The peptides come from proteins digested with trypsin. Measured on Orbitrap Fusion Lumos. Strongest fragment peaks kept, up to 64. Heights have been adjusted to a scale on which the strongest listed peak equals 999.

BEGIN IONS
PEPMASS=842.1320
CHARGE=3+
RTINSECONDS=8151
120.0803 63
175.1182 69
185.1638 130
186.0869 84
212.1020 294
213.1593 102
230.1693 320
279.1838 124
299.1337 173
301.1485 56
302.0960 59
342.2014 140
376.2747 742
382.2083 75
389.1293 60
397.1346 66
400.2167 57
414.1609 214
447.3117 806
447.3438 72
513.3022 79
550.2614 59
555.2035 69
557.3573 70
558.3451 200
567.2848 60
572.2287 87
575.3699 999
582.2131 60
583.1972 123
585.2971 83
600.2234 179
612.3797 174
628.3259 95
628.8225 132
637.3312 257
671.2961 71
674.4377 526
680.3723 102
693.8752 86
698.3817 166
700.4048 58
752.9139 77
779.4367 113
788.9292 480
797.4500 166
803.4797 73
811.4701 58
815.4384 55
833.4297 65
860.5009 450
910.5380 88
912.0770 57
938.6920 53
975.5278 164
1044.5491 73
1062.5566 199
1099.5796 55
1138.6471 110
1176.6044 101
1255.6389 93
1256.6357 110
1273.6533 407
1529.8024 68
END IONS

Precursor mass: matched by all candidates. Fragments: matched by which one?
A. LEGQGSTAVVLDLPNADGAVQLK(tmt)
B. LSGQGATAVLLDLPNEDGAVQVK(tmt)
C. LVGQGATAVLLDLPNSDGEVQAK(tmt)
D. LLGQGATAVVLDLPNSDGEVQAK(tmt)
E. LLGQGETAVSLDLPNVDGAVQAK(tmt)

LVGQGATAVLLDLPNSDGEVQAK(tmt), listed as C. Count of matched b and y ions: 1 for A, 1 for B, 17 for C, 15 for D and 4 for E.

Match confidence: 0.99
What each peak is:
a2: 185.1638
GQ internal: 186.0869
PN internal: 212.1020
b2: 213.1593
tag ion: 230.1693
PNS internal: 299.1337
GATA internal: 301.1485
DGE internal: 302.0960
LLD internal: 342.2014
y1: 376.2747
SDGE internal: 389.1293
PNSD internal: 414.1609
y2: 447.3117
y3-18: 557.3573
y3-17: 558.3451
y3: 575.3699
PNSDGE internal: 600.2234
y10-18^2: 628.3259
y10-17^2: 628.8225
y10^2: 637.3312
y4: 674.4377
b8-18: 680.3723
y11^2: 693.8752
b8: 698.3817
b9-18: 779.4367
b9: 797.4500
y5: 803.4797
y6: 860.5009
b10: 910.5380
y7: 975.5278
y8-18: 1044.5491
y8: 1062.5566
b12: 1138.6471
y9: 1176.6044
y10-18: 1255.6389
y10-17: 1256.6357
y10: 1273.6533